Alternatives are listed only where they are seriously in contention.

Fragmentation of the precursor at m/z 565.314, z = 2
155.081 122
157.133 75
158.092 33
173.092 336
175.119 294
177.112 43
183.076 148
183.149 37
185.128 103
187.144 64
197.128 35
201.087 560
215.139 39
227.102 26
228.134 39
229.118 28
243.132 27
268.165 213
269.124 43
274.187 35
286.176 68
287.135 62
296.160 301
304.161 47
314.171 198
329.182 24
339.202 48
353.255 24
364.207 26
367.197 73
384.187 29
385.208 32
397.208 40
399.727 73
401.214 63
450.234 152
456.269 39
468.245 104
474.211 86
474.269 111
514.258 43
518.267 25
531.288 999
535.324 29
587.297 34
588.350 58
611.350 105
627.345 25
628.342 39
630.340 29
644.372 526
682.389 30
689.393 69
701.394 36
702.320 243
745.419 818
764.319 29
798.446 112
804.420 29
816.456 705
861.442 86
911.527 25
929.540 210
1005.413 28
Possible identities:
* EALATLGGIER: 99%
PTMs: none
Chemical formula: C48H84N14O17
Calculated mass: 1128.6139 Da
Cleavages seen: 8 of 10
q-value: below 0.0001
Order taken from the database: E1-A2, G8-I9
Marked peaks: 157.133 int AL-CO; 158.092 y1-NH3; 173.092 a2; 175.119 y1; 183.076 b2-H2O; 185.128 int AL; 187.144 int TL-CO; 197.128 int TL-H2O; 201.087 b2; 215.139 int TL; 228.134 int LGG; 243.132 int IE; 286.176 a3; 287.135 y2-NH3; 296.160 b3-H2O; 304.161 y2; 314.171 b3; 329.182 int TLGG; 364.207 y7-H2O²⁺; 367.197 b4-H2O; 385.208 b4; 399.727 y8-H2O²⁺; 456.269 y9-H2O²⁺; 468.245 b5-H2O; 474.269 y4; 514.258 y5-NH3; 531.288 y5; 627.345 y6-NH3; 644.372 y6; 745.419 y7; 798.446 y8-H2O; 816.456 y8; 911.527 y9-H2O; 929.540 y9
Probable second peptide in the scan: RMGEIDMGDTNSIVR (3+, m/z 565.27): 274.187 y2; 474.211 b4; 587.297 b5; 588.350 y5; 689.393 y6; 702.320 b6; 804.420 y7; 861.442 y8; 1005.413 b9

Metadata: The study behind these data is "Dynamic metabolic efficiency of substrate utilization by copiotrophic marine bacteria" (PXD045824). Species in the dataset: Alteromonas macleodii and Ruegeria pomeroyi DSS-3. Conditions of this sample: strain: DSS-3; material: cells; medium: acetate. Digest: trypsin. Source instrument: Orbitrap Fusion.